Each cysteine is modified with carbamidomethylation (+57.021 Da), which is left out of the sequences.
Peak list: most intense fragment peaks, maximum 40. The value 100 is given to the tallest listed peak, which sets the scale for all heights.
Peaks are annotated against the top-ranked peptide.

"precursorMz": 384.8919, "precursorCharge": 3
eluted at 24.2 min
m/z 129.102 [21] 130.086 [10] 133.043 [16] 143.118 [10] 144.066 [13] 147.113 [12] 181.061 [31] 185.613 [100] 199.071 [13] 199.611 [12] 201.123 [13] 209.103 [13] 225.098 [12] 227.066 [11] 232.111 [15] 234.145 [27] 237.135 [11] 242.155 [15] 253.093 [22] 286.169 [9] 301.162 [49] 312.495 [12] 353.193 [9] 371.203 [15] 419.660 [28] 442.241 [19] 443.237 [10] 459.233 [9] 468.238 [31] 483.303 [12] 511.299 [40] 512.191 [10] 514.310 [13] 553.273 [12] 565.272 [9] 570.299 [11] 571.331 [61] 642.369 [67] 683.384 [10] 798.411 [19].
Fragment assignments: 129.102: y1-H2O; 130.086: y1-NH3; 147.113: y1; 199.611: b3²⁺; 286.169: y6²⁺; 301.162: b2; 483.303: a4; 511.299: b4; 514.310: y5; 571.331: y6; 642.369: y7
Leading candidate: [Carbamyl]-RTPIAGGPRGK (confidence 0.85) or none of these (confidence 0.15)
Modifications: carbamylation on the N-terminus; Formula: C48H85N19O14; Monoisotopic mass: 1151.6523 Da; Share of listed intensity explained: 37%; Cleavages seen: 6 of 10; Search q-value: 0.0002; Organism: Trichoplusia ni; Observed mass: 1151.654 Da

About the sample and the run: Sample origin: Trichoplusia ni. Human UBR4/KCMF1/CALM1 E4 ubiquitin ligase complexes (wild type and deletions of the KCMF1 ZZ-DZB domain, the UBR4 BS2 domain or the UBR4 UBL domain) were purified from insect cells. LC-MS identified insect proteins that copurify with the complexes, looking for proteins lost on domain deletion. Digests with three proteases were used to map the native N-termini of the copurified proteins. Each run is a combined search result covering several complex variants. The sample: strain: High Five cells; material: purified recombinant human UBR4/KCMF1/CALM1 complex with copurified insect proteins; extract: HisTrap affinity and size-exclusion purification. Proteins were proteolysed with trypsin. Measured on Orbitrap Exploris 480 (HCD).